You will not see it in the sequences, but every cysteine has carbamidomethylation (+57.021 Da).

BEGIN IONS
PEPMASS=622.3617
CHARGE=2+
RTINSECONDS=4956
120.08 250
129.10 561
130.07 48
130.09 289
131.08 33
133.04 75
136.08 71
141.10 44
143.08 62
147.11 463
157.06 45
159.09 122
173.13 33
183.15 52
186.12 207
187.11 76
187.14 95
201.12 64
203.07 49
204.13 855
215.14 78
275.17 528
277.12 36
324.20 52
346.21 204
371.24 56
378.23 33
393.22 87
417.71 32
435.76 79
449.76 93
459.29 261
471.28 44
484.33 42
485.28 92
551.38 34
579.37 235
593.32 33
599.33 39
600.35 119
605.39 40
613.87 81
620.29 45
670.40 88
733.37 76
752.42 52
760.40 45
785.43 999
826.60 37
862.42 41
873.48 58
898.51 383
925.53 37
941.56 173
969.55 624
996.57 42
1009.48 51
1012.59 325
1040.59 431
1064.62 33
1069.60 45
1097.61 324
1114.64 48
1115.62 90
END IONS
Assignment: TLRLWDLAAGK (0.85); else TIRLWDLAAGK (0.15)
Leucine and isoleucine cannot be told apart here.
Modifications: none
Chemical formula: C57H94N16O15
Monoisotopic mass: 1242.7085 Da
Bonds covered: 8 of 10
Precursor neutral mass: 1242.709 Da
Ions assigned (top candidate): 129.10 y1-18, 130.09 y1-17, 143.08 AA internal, 147.11 y1, 159.09 imm W, 186.12 y2-18, 187.11 y2-17, 187.14 a2, 204.13 y2, 215.14 b2, 275.17 y3, 346.21 y4, 371.24 b3, 393.22 b6^2, 449.76 b7^2, 459.29 y5, 484.33 b4, 485.28 b8^2, 760.40 y7, 785.43 b6, 873.48 y8, 898.51 b7, 941.56 a8, 969.55 b8, 1012.59 a9, 1040.59 b9, 1097.61 b10

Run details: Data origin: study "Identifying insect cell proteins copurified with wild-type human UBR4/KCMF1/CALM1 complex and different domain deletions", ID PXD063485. The sample is from Trichoplusia ni. Sample conditions: strain: High Five cells; material: purified recombinant human UBR4/KCMF1/CALM1 complex with copurified insect proteins; extract: HisTrap affinity and size-exclusion purification. Proteolysis: trypsin. MS2 spectra: HCD, acquired on Orbitrap Exploris 480.